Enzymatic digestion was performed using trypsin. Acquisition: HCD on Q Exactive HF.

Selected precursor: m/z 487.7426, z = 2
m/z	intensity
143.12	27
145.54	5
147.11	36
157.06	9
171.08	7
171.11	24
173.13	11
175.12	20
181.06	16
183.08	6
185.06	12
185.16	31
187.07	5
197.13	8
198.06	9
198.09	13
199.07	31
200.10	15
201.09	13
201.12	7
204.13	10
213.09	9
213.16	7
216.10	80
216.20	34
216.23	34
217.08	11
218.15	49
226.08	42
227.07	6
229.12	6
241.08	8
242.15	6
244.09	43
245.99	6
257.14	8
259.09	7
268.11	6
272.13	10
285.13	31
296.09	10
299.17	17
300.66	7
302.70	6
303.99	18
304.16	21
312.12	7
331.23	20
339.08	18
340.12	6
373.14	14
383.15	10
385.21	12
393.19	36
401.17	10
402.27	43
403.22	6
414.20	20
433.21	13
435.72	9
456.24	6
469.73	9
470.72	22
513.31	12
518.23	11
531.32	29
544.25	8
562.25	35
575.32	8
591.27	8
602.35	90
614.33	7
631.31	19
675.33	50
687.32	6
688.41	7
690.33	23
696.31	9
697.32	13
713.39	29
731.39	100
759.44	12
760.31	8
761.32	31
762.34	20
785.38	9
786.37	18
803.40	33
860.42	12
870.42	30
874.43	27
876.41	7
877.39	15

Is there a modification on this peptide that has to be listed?
None to report.

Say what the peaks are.
147.11 → y1
201.12 → y2-NH3
216.10 → a2
218.15 → y2
226.08 → b2-H2O
227.07 → b2-NH3
244.09 → b2
272.13 → internal AEA
331.23 → y3
373.14 → b3
385.21 → internal AEAL
401.17 → internal EAEA
402.27 → y4
531.32 → y5
602.35 → y6
713.39 → y7-H2O
731.39 → y7

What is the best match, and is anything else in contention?
NEEAEALAK, 0.99

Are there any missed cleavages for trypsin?
It has none.

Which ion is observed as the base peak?
You are looking at y7 at m/z 731.39, which corresponds to the last 7 residues (EAEALAK), charge 1+.

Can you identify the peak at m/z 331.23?
The peak at m/z 331.23 is the ion y3, which here means the last 3 residues (LAK), charge 1+.

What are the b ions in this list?
b2 and b3.